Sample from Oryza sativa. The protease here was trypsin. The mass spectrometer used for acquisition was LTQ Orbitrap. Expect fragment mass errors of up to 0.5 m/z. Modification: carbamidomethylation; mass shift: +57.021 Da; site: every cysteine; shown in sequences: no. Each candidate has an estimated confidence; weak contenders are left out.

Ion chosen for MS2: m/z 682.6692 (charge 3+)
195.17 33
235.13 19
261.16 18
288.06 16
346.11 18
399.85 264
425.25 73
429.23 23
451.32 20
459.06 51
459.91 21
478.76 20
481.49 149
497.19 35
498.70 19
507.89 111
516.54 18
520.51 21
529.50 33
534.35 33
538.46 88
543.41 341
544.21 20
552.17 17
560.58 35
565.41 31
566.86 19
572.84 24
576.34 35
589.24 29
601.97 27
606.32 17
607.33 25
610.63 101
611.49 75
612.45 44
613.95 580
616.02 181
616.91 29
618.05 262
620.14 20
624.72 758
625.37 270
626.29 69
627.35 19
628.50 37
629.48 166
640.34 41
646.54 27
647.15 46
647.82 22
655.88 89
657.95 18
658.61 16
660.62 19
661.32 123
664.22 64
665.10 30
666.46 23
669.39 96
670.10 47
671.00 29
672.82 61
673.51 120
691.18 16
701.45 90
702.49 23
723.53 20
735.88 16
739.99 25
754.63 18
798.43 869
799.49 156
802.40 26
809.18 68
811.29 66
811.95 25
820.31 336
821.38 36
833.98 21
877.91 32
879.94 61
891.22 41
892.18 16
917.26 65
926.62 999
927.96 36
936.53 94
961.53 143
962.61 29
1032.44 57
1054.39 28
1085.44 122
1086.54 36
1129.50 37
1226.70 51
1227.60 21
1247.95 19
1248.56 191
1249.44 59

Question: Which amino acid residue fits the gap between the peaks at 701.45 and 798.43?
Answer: The distance between the peaks is 96.98, which fits the residue mass of proline (P), 97.05.

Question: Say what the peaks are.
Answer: b(2) 195.17 | y(6)++ 399.85 | y(3) 425.25 | b(4) 429.23 | y(7)++ 481.49 | b(9)++ 507.89 | y(4) 538.46 | b(10)++ 543.41 | y(9)++ 565.41 | b(5) 576.34 | y(10)++ 613.95 | b(11)-H2O++ 616.02 | y(15)+++ 618.05 | b(11)++ or b(16)+++ 624.72 | y(11)-H2O++ 669.39 | b(12)++ 673.51 | y(5) 701.45 | y(5) isotope 702.49 | y(6) 798.43 | y(6) isotope 799.49 | b(7) 820.31 | b(7) isotope 821.38 | y(14)++ 877.91 | b(15)++ 879.94 | y(15)++ 926.62 | b(16)++ 936.53 | y(7) 961.53 | y(7) isotope 962.61 | b(10) 1085.44 | b(10) isotope 1086.54 | y(10) 1226.70 | y(10) isotope 1227.60 | b(11) 1248.56 | b(11) isotope 1249.44

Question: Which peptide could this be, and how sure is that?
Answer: {"GHPHFDEPPAYPYLHIR": 0.99}

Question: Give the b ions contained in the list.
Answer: b2, b4, b5, b7, b9, b10, b11, b12, b15 and b16.